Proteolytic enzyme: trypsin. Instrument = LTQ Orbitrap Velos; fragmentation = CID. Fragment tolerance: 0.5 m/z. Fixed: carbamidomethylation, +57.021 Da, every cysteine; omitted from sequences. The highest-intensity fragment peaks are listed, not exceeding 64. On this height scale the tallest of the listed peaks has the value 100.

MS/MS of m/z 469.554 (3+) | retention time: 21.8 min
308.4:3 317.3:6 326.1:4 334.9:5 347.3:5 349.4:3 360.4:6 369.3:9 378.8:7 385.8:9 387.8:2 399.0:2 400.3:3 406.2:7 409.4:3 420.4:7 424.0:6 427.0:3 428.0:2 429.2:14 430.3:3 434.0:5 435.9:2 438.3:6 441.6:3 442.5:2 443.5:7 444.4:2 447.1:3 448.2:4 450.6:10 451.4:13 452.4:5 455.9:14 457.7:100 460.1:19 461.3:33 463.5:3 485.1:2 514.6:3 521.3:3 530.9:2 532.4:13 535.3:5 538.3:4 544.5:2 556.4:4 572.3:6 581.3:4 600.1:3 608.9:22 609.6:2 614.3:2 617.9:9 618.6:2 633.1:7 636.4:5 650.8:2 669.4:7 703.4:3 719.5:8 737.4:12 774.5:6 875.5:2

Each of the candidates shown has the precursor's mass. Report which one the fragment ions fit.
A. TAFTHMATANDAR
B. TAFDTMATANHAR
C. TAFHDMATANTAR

Best fit: C
Matched b and y ion counts: 3 for A, 6 for B and 16 for C.

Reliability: near certain
Peaks accounted for: 347.3 [y3 +TAR] | 461.3 [y4 +N] | 532.4 [y5 +A] | 617.9 [y11 2+] | 572.3 [b5] | 703.4 [b6 +M] | 774.5 [b7 +A] | 875.5 [b8 +T] | 438.3 [b8 2+] | 581.3 [b11 2+ +ANT]